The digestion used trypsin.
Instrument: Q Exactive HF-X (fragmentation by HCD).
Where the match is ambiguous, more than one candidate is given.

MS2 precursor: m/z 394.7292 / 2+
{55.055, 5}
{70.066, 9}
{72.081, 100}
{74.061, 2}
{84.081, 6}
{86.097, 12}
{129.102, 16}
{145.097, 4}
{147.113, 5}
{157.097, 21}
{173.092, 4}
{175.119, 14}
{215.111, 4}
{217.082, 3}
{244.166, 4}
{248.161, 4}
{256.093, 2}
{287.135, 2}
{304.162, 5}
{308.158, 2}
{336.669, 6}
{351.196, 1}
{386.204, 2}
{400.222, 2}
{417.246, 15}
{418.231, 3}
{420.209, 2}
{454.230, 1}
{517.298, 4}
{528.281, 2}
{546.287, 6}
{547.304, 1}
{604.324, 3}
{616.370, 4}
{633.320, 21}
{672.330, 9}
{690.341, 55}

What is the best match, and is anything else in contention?
1. ATVVSSPK [confident, 99%]

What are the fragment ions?
V immonium: 72.081
y1-H2O: 129.102
P immonium: 70.066
K-NH3 immonium: 84.081
y1: 147.113
a2: 145.097
y5: 517.298
b2: 173.092
y2: 244.166
y6: 616.370
y4: 418.231
T immonium: 74.061
y4-H2O: 400.222
Apparently also in the isolation window: VGSEIER, 2+, precursor 395.21. Ions: b2 157.097, y1 175.119, y2 304.162, y3 417.246, y4 546.287, y5 633.320, y6 690.341